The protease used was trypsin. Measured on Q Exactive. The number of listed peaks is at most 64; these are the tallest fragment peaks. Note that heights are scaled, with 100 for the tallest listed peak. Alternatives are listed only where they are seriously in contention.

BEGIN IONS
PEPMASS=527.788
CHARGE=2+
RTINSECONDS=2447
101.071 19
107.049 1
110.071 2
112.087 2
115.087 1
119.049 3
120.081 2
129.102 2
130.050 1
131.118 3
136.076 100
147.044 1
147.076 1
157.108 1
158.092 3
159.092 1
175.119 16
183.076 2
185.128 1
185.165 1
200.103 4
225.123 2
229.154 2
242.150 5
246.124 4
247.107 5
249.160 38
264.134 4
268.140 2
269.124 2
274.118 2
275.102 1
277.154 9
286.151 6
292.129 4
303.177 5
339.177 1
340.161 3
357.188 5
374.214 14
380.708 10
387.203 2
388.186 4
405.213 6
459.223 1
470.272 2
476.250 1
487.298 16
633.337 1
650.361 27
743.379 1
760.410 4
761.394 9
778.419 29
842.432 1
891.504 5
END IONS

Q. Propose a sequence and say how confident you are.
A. YLQYLAQR
Probability: 99%

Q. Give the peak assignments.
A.
* 175.119 = y1+
* 303.177 = y2+
* 374.214 = y3+
* 487.298 = y4+
* 650.361 = y5+
* 778.419 = y6+
* 891.504 = y7+
* 277.154 = b2+
* 405.213 = b3+
* 157.108 = y1-H2O+
* 158.092 = y1-NH3+
* 286.151 = y2-NH3+
* 357.188 = y3-NH3+
* 470.272 = y4-NH3+
* 633.337 = y5-NH3+
* 761.394 = y6-NH3+
* 387.203 = b3-H2O+
* 388.186 = b3-NH3+
* 249.160 = a2+
* 185.128 = LA internal
* 200.103 = AQ internal
* 242.150 = LQ internal
* 264.134 = QY-CO internal
* 292.129 = QY internal
* 476.250 = QYLA internal
* 101.071 = Q immonium
* 112.087 = R-NH3 immonium
* 136.076 = Y immonium

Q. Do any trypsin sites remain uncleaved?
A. No.

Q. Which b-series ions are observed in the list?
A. b2 and b3.